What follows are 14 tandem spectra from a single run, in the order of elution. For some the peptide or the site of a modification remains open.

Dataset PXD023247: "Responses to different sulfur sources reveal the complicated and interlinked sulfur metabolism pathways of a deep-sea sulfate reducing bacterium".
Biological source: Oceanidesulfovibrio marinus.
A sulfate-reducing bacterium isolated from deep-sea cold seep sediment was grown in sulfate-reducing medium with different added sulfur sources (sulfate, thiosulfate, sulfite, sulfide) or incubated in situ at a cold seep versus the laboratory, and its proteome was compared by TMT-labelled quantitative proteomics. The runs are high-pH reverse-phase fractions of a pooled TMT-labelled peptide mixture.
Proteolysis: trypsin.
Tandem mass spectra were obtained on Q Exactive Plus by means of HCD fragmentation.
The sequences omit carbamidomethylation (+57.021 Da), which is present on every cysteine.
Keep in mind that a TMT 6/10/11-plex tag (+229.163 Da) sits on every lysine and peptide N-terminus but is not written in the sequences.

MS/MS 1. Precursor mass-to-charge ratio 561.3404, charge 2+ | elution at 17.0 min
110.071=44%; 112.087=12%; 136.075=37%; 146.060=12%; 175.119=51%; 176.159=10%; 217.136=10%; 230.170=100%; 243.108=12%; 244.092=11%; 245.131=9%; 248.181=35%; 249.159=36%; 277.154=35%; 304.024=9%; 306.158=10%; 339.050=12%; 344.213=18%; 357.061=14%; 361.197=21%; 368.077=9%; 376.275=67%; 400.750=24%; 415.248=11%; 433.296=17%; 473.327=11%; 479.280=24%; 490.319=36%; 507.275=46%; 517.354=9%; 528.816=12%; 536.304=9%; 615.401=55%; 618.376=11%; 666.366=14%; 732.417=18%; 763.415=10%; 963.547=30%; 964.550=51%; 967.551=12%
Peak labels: 136.08 -> immonium Y | 230.17 -> intact tag | 344.21 -> b2 | 376.28 -> y1 | 479.28 -> a3 | 507.28 -> b3 | 615.40 -> y4
Best hit: GGYPAAK, probability 85%
Modifications: only the fixed ones
Theoretical neutral mass: 1120.6646 Da
Share of listed intensity explained: 36%
Neutral mass: 1120.666 Da

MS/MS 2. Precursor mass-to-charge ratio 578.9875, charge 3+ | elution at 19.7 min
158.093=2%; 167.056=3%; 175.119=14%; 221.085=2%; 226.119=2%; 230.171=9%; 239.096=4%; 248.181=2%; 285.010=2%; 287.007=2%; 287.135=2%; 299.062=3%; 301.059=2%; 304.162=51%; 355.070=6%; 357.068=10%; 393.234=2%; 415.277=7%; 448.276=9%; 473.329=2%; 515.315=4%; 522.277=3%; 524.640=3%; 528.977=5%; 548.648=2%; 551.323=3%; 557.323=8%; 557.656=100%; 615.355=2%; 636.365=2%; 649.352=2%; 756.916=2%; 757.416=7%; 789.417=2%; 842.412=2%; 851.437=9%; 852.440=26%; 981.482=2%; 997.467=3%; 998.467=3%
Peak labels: 158.09 -> y1-NH3 | 175.12 -> y1 | 230.17 -> intact tag | 415.28 -> y5^2+ | 515.32 -> y7^2+ | 557.66 -> p-CH4SO^3+ | 615.36 -> y9^2+ | 842.41 -> b6-CH4SO
Best hit: M(ox)EAEAEISKPR, probability 90%
Modifications: oxidation on M1
Theoretical neutral mass: 1733.9388 Da
Share of listed intensity explained: 43%
Neutral mass: 1733.941 Da

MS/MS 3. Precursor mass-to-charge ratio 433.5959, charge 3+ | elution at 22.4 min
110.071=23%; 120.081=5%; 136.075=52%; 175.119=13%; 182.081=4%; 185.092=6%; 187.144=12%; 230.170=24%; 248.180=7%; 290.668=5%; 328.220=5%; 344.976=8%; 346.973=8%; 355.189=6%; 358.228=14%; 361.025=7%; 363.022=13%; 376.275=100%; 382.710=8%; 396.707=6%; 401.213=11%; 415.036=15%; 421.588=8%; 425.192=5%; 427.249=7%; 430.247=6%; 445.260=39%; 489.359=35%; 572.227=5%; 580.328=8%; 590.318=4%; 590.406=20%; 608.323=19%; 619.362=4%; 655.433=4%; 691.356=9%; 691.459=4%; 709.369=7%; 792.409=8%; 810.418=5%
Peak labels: 136.08 -> immonium Y | 230.17 -> intact tag | 358.23 -> b1 | 376.28 -> y1 | 427.25 -> b2-H2O | 445.26 -> b2 | 489.36 -> y2 | 580.33 -> a3 | 590.32 -> b3-H2O | 590.41 -> y3 | 608.32 -> b3 | 691.36 -> b4-H2O | 691.46 -> y4 | 709.37 -> b4 | 792.41 -> b5-H2O | 810.42 -> b5
Best hit: QSYTTIK, probability 99%
Modifications: only the fixed ones
Theoretical neutral mass: 1297.7647 Da
Share of listed intensity explained: 65%
Neutral mass: 1297.766 Da

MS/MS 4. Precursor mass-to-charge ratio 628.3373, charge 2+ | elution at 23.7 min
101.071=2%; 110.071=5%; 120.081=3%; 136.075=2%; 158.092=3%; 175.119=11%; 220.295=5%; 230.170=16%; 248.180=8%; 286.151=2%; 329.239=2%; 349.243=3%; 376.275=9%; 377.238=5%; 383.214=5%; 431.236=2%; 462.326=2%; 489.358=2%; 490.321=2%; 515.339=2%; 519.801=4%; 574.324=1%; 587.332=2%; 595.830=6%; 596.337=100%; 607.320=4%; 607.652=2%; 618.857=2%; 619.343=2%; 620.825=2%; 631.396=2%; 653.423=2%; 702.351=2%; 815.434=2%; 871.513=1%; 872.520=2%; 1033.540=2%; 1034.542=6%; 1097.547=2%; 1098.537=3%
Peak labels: 120.08 -> immonium F | 158.09 -> y1-NH3 | 175.12 -> y1 | 230.17 -> intact tag | 286.15 -> y3-NH3 | 349.24 -> a1 | 377.24 -> b1 | 462.33 -> a2 | 490.32 -> b2 | 596.34 -> p-CH4SO^2+ | 619.34 -> p-H2O^2+ | 702.35 -> y8-CH4SO | 815.43 -> y9-CH4SO
Best hit: FIGTSM(ox)AGAR, probability 90%
Modifications: oxidation on M6
Theoretical neutral mass: 1254.6593 Da
Share of listed intensity explained: 64%
Neutral mass: 1254.660 Da

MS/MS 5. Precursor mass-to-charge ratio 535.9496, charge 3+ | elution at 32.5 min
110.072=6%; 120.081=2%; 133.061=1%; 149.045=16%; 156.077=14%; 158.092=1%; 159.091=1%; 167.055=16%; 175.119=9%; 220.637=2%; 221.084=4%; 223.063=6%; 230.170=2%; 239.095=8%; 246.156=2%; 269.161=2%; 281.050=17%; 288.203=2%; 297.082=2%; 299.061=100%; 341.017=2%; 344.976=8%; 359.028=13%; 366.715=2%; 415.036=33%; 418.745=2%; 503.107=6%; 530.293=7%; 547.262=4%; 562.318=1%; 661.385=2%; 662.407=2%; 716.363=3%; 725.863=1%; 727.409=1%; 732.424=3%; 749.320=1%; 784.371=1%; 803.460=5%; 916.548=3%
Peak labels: 120.08 -> immonium F | 158.09 -> y1-NH3 | 159.09 -> immonium W | 175.12 -> y1 | 230.17 -> intact tag | 530.29 -> b8^2+ | 547.26 -> y4 | 716.36 -> b11^2+ | 727.41 -> b5-NH3 | 749.32 -> y6
Best hit: FRPGGLSDWADR, probability 90%
Modifications: only the fixed ones
Theoretical neutral mass: 1604.8262 Da
Share of listed intensity explained: 10%
Neutral mass: 1604.827 Da

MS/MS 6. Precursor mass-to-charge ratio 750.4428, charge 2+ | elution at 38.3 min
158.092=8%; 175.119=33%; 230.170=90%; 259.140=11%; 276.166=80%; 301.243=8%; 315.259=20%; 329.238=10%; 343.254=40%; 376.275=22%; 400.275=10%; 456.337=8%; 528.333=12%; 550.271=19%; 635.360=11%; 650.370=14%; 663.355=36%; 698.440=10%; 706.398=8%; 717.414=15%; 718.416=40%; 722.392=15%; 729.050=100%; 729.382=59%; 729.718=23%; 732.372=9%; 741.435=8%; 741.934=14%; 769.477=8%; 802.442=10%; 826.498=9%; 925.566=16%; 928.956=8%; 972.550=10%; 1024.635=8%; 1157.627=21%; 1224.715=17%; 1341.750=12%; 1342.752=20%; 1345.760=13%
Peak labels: 158.09 -> y1-NH3 | 175.12 -> y1 | 230.17 -> intact tag | 259.14 -> y2-NH3 | 276.17 -> y2 | 315.26 -> a1 | 343.25 -> b1 | 400.28 -> b2 | 528.33 -> b3 | 698.44 -> b5 | 741.44 -> p-H2O^2+ | 741.93 -> p-NH3^2+ | 769.48 -> b6 | 802.44 -> y8 | 826.50 -> b7 | 925.57 -> b8 | 972.55 -> y10 | 1024.64 -> b9 | 1157.63 -> y12 | 1224.72 -> b11
Best hit: LGQGIAGVVAETR, probability 99%
Modifications: only the fixed ones
Theoretical neutral mass: 1498.8670 Da
Share of listed intensity explained: 49%
Neutral mass: 1498.871 Da

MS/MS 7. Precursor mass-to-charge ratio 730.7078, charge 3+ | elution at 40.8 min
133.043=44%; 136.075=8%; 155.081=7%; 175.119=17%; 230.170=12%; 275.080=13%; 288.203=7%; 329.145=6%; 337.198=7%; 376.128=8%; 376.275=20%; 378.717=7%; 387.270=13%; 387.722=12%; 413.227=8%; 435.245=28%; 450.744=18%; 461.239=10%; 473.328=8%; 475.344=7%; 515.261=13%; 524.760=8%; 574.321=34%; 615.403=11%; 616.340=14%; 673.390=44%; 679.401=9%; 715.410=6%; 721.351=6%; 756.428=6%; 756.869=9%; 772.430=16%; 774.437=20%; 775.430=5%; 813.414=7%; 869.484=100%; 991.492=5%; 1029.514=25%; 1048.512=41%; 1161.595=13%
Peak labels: 133.04 -> immonium C(cam) | 155.08 -> internal PG | 175.12 -> y1 | 230.17 -> intact tag | 275.08 -> internal CGG | 288.20 -> y2 | 329.15 -> internal VND | 376.13 -> internal TCGG | 387.27 -> y3 | 435.25 -> y8^2+ | 461.24 -> b2 | 515.26 -> y9^2+ | 574.32 -> b3 | 616.34 -> y5 | 673.39 -> b4 | 715.41 -> y6 | 756.43 -> b5-H2O | 772.43 -> y7 | 774.44 -> b5 | 869.48 -> y8 | 991.49 -> b7 | 1029.51 -> y9 | 1048.51 -> b8 | 1161.60 -> b9
Best hit: CAIVTCGGLCPGVNDVIR, probability 99%
Modifications: only the fixed ones
Theoretical neutral mass: 2189.0958 Da
Share of listed intensity explained: 77%
Neutral mass: 2189.102 Da

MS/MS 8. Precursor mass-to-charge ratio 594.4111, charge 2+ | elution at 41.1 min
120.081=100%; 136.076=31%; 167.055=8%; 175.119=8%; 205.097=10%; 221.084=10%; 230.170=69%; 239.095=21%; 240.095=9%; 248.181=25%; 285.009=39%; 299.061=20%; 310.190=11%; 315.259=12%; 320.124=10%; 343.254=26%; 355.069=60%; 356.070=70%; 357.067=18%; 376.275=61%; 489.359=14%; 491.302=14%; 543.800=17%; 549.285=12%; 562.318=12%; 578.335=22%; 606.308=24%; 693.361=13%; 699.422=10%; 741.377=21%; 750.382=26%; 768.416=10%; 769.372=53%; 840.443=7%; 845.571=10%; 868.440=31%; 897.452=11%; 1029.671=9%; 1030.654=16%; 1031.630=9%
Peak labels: 230.17 -> intact tag | 315.26 -> a1 | 343.25 -> b1 | 376.28 -> y1 | 489.36 -> y2 | 845.57 -> y6
Best hit: LVGTVLK, probability 40%
Neutral mass: 1186.808 Da

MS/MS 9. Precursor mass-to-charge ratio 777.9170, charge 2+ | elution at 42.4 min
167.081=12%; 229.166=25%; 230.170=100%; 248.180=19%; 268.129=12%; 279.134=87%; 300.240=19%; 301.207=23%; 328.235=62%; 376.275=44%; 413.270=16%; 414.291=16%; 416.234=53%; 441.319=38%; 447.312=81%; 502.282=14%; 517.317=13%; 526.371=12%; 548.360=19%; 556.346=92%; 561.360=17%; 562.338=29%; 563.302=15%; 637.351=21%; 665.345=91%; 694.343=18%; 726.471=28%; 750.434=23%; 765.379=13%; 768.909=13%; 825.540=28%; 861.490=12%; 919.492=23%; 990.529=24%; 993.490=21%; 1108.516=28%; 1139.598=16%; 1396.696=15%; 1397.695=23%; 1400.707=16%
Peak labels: 230.17 -> intact tag | 301.21 -> b1 | 376.28 -> y1 | 416.23 -> b2 | 447.31 -> y2 | 562.34 -> y3 | 563.30 -> b3 | 694.34 -> b4 | 765.38 -> b5 | 768.91 -> p-H2O^2+ | 861.49 -> y6 | 993.49 -> b7 | 1108.52 -> b8 | 1139.60 -> y8
Best hit: ADFMALDDAK, probability 99%
Modifications: only the fixed ones
Theoretical neutral mass: 1553.8165 Da
Share of listed intensity explained: 38%
Neutral mass: 1553.819 Da

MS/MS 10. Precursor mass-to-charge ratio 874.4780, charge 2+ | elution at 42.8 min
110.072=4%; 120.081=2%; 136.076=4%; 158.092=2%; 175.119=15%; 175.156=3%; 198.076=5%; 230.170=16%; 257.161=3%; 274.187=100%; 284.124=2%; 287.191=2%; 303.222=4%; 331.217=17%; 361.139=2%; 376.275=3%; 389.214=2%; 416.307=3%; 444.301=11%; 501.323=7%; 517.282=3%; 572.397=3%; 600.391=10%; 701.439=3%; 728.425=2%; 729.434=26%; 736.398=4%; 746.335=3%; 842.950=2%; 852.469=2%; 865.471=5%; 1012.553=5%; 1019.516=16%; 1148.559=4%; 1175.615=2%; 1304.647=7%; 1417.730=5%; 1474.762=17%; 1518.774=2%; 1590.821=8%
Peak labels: 136.08 -> immonium Y | 158.09 -> y1-NH3 | 175.12 -> y1 | 230.17 -> intact tag | 257.16 -> y2-NH3 | 274.19 -> y2 | 284.12 -> internal EPG | 303.22 -> a1 | 331.22 -> b1 | 389.21 -> y3 | 416.31 -> a2 | 444.30 -> b2 | 501.32 -> b3 | 572.40 -> a4 | 600.39 -> b4 | 701.44 -> a5 | 729.43 -> b5 | 736.40 -> y6 | 865.47 -> p-H2O^2+ | 1012.55 -> b8 | 1019.52 -> y9 | 1148.56 -> y10 | 1175.62 -> b9 | 1304.65 -> y12 | 1417.73 -> y13 | 1474.76 -> b12
Best hit: TIGVEPGEYLADVR, probability 99%
Modifications: only the fixed ones
Theoretical neutral mass: 1746.9355 Da
Share of listed intensity explained: 87%
Neutral mass: 1746.941 Da

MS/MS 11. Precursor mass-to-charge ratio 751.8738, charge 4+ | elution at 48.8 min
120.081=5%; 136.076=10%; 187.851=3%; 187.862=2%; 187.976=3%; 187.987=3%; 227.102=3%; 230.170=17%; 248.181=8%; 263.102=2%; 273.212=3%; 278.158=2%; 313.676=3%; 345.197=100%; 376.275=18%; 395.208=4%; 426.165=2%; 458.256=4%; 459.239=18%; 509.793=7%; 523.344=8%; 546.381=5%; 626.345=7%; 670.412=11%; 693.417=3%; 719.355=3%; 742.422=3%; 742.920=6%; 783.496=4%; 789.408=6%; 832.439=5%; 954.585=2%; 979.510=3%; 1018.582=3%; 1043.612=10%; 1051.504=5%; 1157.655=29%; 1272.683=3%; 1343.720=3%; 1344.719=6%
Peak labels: 120.08 -> immonium F | 136.08 -> immonium Y | 230.17 -> intact tag | 376.28 -> y1 | 426.17 -> internal YFD | 458.26 -> b2 | 509.79 -> y7^2+ | 546.38 -> y3 | 626.35 -> b4 | 693.42 -> y4 | 789.41 -> b5 | 954.59 -> y7-CH4SO | 1018.58 -> y7 | 1051.50 -> b7
Best hit: NNPAYFDVYDIDGDGTPEVM(ox)GIK, probability 90%
Modifications: oxidation on M20
Theoretical neutral mass: 3003.4577 Da
Share of listed intensity explained: 28%
Neutral mass: 3003.466 Da

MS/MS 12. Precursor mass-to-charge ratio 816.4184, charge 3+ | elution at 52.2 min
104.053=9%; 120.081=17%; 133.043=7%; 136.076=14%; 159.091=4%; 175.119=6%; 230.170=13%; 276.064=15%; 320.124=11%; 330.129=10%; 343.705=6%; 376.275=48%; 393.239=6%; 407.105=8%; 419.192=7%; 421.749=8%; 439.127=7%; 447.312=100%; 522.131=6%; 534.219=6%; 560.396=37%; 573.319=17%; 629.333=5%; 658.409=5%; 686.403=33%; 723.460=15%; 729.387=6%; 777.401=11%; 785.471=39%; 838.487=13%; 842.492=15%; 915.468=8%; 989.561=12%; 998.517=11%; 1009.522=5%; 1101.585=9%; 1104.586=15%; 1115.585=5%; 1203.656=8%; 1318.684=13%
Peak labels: 104.05 -> immonium M | 120.08 -> immonium F | 133.04 -> immonium C(cam) | 136.08 -> immonium Y | 230.17 -> intact tag | 276.06 -> internal CD | 320.12 -> internal GFD | 330.13 -> internal DVD | 376.28 -> y1 | 407.11 -> internal DMC | 419.19 -> internal VGFD | 439.13 -> internal CDY | 447.31 -> y2 | 522.13 -> internal DMCD | 560.40 -> y3 | 573.32 -> b3 | 658.41 -> a4 | 686.40 -> b4 | 723.46 -> y4 | 785.47 -> b5 | 838.49 -> y5 | 842.49 -> b6 | 989.56 -> b7 | 998.52 -> y6 | 1104.59 -> b8 | 1203.66 -> b9 | 1318.68 -> b10
Best hit: TNQIVGFDVDMCDYIAK, probability 99%
Modifications: only the fixed ones
Theoretical neutral mass: 2446.2278 Da
Share of listed intensity explained: 86%
Neutral mass: 2446.233 Da
Probably mixed in: IM(ox)TADPTQGGLSLWTNPLER (3+), giving 175.12 -> y1 | 729.39 -> y6 | 777.40 -> b5 | 915.47 -> y7 | 1115.59 -> y9

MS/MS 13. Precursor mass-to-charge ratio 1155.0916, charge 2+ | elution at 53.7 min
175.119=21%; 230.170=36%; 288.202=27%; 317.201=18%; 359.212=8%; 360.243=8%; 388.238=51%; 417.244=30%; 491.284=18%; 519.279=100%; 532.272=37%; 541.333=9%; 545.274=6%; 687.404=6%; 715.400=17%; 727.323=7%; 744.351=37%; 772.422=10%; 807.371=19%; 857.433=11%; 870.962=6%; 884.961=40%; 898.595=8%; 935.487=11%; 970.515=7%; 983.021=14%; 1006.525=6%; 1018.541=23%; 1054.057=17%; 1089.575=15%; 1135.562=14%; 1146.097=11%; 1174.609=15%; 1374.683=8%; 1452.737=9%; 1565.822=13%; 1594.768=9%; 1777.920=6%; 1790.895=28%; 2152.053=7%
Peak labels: 175.12 -> y1 | 230.17 -> intact tag | 288.20 -> y2 | 317.20 -> b1 | 360.24 -> a2 | 388.24 -> b2 | 417.24 -> y3 | 491.28 -> a3 | 519.28 -> b3 | 532.27 -> y4 | 687.40 -> a5 | 715.40 -> b5 | 727.32 -> y6-NH3 | 744.35 -> y6 | 772.42 -> b6 | 857.43 -> y7 | 935.49 -> b7 | 970.52 -> y8 | 1006.53 -> b8 | 1135.56 -> b9 | 1174.61 -> y10 | 1374.68 -> y12 | 1452.74 -> b12 | 1565.82 -> b13 | 1594.77 -> y14 | 1790.90 -> y16
Best hit: SAMPVGYAEGFLLPDDEIR, probability 99%
Modifications: only the fixed ones
Theoretical neutral mass: 2308.1612 Da
Share of listed intensity explained: 75%
Neutral mass: 2308.169 Da

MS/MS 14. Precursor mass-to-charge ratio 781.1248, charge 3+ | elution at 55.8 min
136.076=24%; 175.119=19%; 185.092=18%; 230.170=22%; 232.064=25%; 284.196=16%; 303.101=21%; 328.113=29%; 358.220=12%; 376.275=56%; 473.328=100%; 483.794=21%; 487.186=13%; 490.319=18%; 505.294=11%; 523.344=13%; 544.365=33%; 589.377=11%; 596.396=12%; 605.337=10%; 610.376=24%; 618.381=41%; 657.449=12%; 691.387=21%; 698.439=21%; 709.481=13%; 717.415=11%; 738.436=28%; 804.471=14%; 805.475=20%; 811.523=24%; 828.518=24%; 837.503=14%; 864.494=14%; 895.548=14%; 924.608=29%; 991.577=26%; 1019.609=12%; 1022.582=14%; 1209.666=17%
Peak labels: 230.17 -> intact tag | 328.11 -> internal PDD | 376.28 -> y1 | 490.32 -> y2 | 698.44 -> b5 | 811.52 -> b6 | 924.61 -> b7 | 991.58 -> y7
Best hit: VIAGQLLPDDVPFSAVNK, probability 90%
Modifications: only the fixed ones
Theoretical neutral mass: 2340.3459 Da
Share of listed intensity explained: 26%
Neutral mass: 2340.353 Da